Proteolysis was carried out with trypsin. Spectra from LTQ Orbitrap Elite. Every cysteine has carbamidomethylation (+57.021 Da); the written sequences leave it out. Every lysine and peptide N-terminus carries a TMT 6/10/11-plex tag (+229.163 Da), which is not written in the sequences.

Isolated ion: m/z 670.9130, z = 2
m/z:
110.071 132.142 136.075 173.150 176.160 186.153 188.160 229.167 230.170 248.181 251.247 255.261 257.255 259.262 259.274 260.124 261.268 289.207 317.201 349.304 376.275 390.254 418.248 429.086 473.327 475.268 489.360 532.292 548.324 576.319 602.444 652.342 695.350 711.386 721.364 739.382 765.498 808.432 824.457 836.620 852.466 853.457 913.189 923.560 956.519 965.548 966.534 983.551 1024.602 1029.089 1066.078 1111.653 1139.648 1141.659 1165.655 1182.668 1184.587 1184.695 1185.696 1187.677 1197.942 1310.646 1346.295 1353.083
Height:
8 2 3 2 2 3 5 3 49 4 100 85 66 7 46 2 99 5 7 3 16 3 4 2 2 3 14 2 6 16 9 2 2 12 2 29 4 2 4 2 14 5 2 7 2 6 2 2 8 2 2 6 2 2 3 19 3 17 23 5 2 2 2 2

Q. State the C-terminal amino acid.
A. Lysine, K.

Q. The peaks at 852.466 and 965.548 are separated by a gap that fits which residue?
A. The gap amounts to 113.082; the matching residue is leucine or isoleucine (L/I) at residue mass 113.084.

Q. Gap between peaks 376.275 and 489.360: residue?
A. Spacing 113.085 -> leucine or isoleucine (L/I), residue mass 113.084.

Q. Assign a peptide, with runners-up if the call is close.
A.
#1 STGTYILK	secure, 99%

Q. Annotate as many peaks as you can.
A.
ion	m/z
imm(Y)	136.075
cleaved tag	230.170
a1	289.207
b1	317.201
y1	376.275
a2	390.254
b2	418.248
b3	475.268
y2	489.360
a4	548.324
b4	576.319
y3	602.444
a5	711.386
b5-H2O	721.364
b5	739.382
y4	765.498
b6	852.466
b7	965.548

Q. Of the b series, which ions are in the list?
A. b1, b2, b3, b4, b5, b6 and b7.